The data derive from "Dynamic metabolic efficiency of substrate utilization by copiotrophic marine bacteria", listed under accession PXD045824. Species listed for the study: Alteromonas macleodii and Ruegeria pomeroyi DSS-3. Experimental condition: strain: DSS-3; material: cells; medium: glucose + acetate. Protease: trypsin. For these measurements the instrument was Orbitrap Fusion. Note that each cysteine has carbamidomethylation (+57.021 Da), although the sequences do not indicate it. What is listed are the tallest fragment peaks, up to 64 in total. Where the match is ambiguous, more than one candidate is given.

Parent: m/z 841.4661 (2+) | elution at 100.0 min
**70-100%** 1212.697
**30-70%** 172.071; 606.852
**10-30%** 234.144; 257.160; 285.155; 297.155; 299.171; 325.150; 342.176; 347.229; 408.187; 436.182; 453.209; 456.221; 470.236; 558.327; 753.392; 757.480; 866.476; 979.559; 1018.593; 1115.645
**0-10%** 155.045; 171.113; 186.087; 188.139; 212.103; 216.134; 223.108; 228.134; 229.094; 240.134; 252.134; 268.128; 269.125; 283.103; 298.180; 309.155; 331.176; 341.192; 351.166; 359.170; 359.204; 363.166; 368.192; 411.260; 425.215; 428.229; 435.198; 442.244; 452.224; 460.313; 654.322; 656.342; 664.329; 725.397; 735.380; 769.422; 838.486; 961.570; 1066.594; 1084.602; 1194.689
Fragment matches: 234.144 (y2 +SK) | 347.229 (y3 +L) | 460.313 (y4 +I) | 757.480 (y7 +PTV) | 961.570 (y9 +GF) | 1018.593 (y10 +G) | 1115.645 (y11 +P) | 558.327 (y11^2) | 1212.697 (y12 +P) | 606.852 (y12^2) | 172.071 (b2 +GN) | 285.155 (b3 +L) | 342.176 (b4 +G) | 470.236 (b5 +Q) | 216.134 (y2-H2O) | 1194.689 (y12-H2O) | 155.045 (b2-NH3) | 268.128 (b3-NH3) | 325.150 (b4-NH3) | 452.224 (b5-H2O) | 453.209 (b5-NH3) | 257.160 (a3) | 171.113 (LG internal) | 186.087 (GQ internal) | 212.103 (PGG internal) | 228.134 (NL internal) | 252.134 (PPG internal) | 299.171 (LGQ internal) | 309.155 (PPGG internal) | 359.170 (PGGF internal) | 411.260 (PTVI internal) | 456.221 (PPGGF internal)
Ranked matches:
1. GNLGQPPGGFPTVILSK, firm
PTMs: none; Chemical formula: C77H124N20O22; Share of listed intensity explained: 70%; Backbone bonds with an ion: 11 of 16; Observed mass: 1680.918 Da; Order not fixed by the main ion series: G1-N2, G9-F10, P11-V13, S16-K17